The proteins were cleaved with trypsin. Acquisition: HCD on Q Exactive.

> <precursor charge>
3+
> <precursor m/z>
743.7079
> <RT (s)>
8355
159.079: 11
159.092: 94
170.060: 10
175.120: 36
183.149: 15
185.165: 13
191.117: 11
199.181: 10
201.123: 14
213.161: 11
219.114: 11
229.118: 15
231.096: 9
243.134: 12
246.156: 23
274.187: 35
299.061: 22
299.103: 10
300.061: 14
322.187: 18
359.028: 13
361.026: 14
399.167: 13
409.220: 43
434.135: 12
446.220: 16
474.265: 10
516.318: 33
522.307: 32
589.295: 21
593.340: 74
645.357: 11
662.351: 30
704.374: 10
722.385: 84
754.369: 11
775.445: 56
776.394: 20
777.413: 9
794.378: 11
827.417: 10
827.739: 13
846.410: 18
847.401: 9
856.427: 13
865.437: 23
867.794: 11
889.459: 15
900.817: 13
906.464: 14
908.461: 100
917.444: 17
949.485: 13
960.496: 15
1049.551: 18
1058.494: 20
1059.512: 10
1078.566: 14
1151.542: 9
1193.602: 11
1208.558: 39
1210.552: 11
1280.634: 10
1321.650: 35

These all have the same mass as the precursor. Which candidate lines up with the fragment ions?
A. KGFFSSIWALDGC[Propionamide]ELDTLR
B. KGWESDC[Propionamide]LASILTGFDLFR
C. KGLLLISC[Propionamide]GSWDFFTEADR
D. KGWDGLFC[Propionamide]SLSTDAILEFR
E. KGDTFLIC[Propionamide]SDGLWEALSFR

Answer: E (KGDTFLIC[Propionamide]SDGLWEALSFR).

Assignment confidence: good
Assigned peaks:
Imm-W 159.092
y1 175.120
int LS 201.123
y2 322.187
y3 409.220
int C[Propionamide]SDG 434.135
y7-NH3++ 446.220
y4 522.307
y5 593.340
b6 662.351
y6-H2O 704.374
y6 722.385
b13++ 754.369
b7 775.445
y7 908.461
b8 949.485
y9 1078.566
b10 1151.542
y10 1193.602
b11 1208.558
y11 1280.634
b12 1321.650